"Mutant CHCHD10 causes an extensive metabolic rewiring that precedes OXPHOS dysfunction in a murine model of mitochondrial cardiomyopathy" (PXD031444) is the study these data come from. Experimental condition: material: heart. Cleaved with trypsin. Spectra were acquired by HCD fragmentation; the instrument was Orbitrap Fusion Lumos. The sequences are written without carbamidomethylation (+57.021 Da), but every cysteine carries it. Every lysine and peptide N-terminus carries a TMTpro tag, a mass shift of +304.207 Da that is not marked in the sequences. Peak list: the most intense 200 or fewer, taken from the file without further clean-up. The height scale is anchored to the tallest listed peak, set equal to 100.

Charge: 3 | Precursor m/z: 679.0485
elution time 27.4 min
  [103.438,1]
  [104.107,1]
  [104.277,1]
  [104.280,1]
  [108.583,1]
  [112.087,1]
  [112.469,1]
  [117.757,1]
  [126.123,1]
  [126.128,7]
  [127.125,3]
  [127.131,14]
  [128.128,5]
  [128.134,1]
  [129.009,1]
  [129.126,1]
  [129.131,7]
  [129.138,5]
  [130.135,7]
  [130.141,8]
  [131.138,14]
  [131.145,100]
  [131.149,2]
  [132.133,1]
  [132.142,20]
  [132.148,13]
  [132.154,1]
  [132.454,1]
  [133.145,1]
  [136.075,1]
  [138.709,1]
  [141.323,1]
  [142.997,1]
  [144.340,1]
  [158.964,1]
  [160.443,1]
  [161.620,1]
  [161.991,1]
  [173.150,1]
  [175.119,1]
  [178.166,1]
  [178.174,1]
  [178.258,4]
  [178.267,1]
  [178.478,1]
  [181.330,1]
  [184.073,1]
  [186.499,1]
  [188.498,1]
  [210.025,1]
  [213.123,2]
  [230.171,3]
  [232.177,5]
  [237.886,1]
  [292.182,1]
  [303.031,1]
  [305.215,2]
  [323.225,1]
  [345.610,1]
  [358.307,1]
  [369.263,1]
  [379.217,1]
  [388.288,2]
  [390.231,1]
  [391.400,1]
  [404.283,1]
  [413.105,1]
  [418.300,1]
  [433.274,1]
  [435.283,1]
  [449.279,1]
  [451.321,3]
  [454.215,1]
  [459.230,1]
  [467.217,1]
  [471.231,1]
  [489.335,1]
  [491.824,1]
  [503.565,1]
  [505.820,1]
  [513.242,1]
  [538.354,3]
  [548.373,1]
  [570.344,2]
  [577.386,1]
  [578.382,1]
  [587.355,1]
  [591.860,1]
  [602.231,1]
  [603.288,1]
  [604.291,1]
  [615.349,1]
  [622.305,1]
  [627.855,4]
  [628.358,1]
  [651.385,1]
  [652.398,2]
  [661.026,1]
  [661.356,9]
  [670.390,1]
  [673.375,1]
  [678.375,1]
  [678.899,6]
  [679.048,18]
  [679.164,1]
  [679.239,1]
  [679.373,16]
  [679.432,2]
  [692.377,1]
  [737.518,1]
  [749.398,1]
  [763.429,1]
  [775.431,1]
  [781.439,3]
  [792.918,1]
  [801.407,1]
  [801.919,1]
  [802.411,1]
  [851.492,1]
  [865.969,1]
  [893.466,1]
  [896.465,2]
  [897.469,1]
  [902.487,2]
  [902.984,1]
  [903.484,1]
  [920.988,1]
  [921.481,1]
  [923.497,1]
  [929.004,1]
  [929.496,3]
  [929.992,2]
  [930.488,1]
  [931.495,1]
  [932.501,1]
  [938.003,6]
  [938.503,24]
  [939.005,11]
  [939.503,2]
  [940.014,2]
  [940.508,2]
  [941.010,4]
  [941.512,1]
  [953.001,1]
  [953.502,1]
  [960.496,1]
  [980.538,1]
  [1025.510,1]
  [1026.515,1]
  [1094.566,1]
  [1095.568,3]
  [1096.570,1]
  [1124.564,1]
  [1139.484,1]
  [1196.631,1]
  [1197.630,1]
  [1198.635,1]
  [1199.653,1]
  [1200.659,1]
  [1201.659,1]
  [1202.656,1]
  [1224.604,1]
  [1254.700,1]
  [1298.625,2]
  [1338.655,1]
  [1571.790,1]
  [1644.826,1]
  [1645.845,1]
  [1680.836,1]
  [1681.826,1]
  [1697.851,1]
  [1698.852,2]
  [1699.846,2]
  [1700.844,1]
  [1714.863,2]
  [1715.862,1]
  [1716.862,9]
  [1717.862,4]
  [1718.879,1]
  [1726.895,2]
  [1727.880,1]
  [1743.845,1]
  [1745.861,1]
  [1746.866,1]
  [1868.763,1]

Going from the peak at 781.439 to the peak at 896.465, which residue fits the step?
The peaks are 115.026 apart, matching aspartate (D) with residue mass 115.027.

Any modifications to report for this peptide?
No, none.

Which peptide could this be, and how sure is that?
KCLEDENSK
Match probability: 99%

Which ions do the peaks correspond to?
451.32 y(1)
538.35 y(2)
652.40 y(3)
781.44 y(4)
896.47 y(5)
1025.51 y(6)
1298.63 y(8)
737.52 b(1)
369.26 b(1) 2+
449.28 b(2) 2+
505.82 b(3) 2+
570.34 b(4) 2+
1254.70 b(5)
627.86 b(5) 2+
692.38 b(6) 2+
749.40 b(7) 2+
792.92 b(8) 2+
763.43 y(4)-H2O
673.38 precursor-NH3 3+
679.05 precursor 3+
305.22 whole tag
126.12 tag reporter
126.13 tag reporter
127.13 tag reporter
127.13 tag reporter
128.13 tag reporter
128.13 tag reporter
129.13 tag reporter
129.13 tag reporter
129.14 tag reporter
130.14 tag reporter
130.14 tag reporter
131.14 tag reporter
131.15 tag reporter
131.15 tag reporter
132.13 tag reporter
132.14 tag reporter
132.15 tag reporter
132.15 tag reporter
133.15 tag reporter
628.36 b(5) 2+ isotope
897.47 y(5) isotope
1026.52 y(6) isotope

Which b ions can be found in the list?
b1, b2, b3, b4, b5, b6, b7 and b8.

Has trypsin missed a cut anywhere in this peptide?
The enzyme failed to cut after K1, giving a count of 1.